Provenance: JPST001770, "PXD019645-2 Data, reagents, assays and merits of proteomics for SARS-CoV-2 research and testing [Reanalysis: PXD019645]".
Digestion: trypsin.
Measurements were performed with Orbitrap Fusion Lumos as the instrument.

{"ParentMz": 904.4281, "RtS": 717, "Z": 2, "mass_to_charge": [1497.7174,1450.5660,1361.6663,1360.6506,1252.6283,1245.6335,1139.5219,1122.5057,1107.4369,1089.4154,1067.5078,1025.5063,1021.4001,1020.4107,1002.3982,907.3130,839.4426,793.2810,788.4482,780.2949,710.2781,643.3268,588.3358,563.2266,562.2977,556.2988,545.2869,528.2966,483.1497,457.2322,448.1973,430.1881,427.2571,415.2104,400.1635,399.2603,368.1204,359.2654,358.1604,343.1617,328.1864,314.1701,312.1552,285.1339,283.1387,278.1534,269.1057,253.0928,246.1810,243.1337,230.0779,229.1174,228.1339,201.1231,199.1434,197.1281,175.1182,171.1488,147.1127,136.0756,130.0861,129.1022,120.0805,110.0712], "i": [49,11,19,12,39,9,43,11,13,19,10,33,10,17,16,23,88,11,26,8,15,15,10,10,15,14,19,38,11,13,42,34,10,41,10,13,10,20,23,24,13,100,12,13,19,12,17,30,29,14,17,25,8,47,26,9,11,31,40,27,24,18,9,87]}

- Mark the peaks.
  imm H 110.0712, y13 1497.7174, b3 448.1973, y1 147.1127, b3-H2O 430.1881, y2 246.1810, imm Y 136.0756, y7 788.4482, internal DNL 343.1617, y1-NH3 130.0861, b7 907.3130, y3 359.2654, b9-H2O 1089.4154, y1-H2O 129.1022, b8 1020.4107, b8-H2O 1002.3982, b9 1107.4369, internal DLV 328.1864, y12 1360.6506, b6 793.2810, internal HDDD 483.1497, b4 563.2266, y5 588.3358, internal FHD 400.1635, internal HDD 368.1204, y11 1245.6335, imm F 120.0805

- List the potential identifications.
  YFHDDDNLSLNDLVK
Confidence: 0.99

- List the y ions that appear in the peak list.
  y1, y2, y3, y5, y7, y11, y12 and y13.

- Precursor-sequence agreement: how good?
  Compared with the calculated m/z (904.4285), the error amounts to -0.4 ppm.

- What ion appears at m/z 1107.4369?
  m/z 1107.4369 is labelled b9, which refers to the first 9 residues (YFHDDDNLS), charge 1+.